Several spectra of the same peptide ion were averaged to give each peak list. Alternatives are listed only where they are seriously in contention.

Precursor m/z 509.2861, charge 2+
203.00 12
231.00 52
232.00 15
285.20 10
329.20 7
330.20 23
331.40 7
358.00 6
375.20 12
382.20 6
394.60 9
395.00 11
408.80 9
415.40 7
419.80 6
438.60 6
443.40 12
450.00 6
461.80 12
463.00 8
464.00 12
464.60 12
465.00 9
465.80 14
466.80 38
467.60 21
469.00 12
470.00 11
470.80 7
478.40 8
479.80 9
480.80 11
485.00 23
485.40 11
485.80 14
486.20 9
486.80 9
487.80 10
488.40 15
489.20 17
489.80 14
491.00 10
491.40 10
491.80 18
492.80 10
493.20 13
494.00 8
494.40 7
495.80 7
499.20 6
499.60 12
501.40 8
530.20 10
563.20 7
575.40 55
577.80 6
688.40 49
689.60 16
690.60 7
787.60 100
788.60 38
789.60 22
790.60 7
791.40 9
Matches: {"TEVISLPMK": 0.98}
Modifications: none
Molecular formula: C45H80N10O14S
Intensity explained: 41%
Bonds covered: 5 of 8
Fragment ions: 231.00 is b2, 330.20 is b3, 375.20 is y3, 415.40 is a4, 443.40 is b4, 488.40 is y4, 530.20 is b5, 575.40 is y5, 688.40 is y6, 689.60 is y6 isotope, 787.60 is y7, 788.60 is y7 isotope

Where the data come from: The sample was prepared from Danio rerio. Ions fragmented via CID. Fragments were measured at unit resolution, so match them within 0.5 m/z.